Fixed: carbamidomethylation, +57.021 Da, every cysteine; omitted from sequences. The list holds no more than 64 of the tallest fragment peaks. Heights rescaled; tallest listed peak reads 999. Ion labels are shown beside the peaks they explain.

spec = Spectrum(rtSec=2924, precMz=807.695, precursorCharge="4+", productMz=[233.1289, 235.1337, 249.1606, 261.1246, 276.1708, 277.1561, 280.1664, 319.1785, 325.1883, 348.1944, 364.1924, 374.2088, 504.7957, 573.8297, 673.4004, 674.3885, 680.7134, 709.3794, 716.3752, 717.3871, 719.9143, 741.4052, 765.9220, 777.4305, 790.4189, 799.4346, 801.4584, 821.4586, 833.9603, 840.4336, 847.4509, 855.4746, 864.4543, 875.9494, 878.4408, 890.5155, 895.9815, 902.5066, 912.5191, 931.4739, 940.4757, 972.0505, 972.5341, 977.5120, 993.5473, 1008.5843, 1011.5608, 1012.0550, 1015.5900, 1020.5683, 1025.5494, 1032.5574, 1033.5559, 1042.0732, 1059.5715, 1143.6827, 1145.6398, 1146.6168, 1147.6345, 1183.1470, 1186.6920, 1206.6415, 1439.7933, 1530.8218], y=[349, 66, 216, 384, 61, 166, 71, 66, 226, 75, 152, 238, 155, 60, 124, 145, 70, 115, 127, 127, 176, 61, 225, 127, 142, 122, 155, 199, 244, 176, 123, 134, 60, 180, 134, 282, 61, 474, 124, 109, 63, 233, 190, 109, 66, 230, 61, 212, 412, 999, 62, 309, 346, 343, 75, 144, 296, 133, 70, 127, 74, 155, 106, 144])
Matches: unassigned

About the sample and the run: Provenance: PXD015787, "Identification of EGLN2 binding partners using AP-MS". The origin of the sample is Homo sapiens. Proteins were proteolysed with trypsin. Instrument: Q Exactive (fragmentation by HCD).